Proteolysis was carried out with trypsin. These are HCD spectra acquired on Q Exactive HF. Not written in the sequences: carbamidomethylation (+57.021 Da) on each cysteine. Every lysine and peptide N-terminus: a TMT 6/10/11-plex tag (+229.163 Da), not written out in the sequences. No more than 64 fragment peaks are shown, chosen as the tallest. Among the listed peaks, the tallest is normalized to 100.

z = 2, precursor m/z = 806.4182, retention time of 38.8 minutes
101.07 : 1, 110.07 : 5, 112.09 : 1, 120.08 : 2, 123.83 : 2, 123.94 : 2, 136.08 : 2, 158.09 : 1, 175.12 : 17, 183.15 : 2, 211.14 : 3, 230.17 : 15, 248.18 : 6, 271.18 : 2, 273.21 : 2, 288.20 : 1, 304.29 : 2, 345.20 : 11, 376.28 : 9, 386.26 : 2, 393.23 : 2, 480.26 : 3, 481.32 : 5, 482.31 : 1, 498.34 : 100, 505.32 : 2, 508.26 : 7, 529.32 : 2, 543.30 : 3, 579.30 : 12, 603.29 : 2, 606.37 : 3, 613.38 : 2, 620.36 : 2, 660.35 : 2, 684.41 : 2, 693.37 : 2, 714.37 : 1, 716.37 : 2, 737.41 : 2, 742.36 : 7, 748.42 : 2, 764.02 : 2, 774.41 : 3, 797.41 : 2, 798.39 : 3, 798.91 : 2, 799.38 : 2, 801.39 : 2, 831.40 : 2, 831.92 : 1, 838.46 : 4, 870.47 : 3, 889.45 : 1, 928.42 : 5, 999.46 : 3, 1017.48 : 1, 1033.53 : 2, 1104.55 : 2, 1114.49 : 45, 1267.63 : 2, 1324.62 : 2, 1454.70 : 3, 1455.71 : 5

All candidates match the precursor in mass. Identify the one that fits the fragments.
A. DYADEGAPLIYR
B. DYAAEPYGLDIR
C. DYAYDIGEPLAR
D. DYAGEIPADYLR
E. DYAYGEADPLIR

DYAYGEADPLIR (E).

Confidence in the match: 99%
Peak identities:
175.12 → y1
288.20 → y2
498.34 → y4
684.41 → y6
870.47 → y8
1033.53 → y9
1267.63 → y11
345.20 → b1
508.26 → b2
579.30 → b3
742.36 → b4
799.38 → b5
928.42 → b6
999.46 → b7
1114.49 → b8
1324.62 → b10
158.09 → y1-NH3
271.18 → y2-NH3
481.32 → y4-NH3
480.26 → a2
797.41 → precursor-H2O²⁺
183.15 → internal-PL-CO
211.14 → internal-PL
112.09 → immonium R-NH3
136.08 → immonium Y
230.17 → intact tag